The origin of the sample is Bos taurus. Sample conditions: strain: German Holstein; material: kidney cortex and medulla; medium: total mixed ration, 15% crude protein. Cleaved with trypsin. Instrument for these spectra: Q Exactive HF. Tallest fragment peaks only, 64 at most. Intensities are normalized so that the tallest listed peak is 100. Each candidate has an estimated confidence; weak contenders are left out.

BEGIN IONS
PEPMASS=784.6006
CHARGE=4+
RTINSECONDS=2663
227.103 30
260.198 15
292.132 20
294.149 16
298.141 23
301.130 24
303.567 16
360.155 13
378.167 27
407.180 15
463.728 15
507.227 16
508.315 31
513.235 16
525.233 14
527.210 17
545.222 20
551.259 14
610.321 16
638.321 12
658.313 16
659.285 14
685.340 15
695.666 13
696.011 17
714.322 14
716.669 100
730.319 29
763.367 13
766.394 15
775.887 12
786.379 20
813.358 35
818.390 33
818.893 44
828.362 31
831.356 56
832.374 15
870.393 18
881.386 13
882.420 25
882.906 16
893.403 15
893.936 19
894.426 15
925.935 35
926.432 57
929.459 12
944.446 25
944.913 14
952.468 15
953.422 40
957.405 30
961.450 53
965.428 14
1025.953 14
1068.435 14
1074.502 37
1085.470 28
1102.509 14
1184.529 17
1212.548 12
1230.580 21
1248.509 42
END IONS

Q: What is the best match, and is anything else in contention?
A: YHGDSVATLGTQPDSSSAIYQENYEQM(ox)K, 99%

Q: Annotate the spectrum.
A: y2 294.149 | b2 301.130 | b8-18^2 407.180 | b9-18^2 463.728 | internal PDSSSA 545.222 | y4 551.259 | b6 659.285 | y5 714.322 | b7 730.319 | b8-18 813.358 | y6 828.362 | b8 831.356 | y7-64 893.403 | b9-18 926.432 | b9 944.446 | y16-17^2 944.913 | y16^2 953.422 | y7 957.405 | b20^2 1025.953 | y8-17 1068.435 | y8 1085.470 | b11 1102.509 | y9-64 1184.529 | b12-18 1212.548 | b12 1230.580 | y9 1248.509

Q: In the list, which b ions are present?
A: b2, b6, b7, b8, b9, b11, b12 and b20.

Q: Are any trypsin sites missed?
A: Count: 0.

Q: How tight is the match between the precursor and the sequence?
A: Theoretical m/z 784.6016; mass error -1.3 ppm.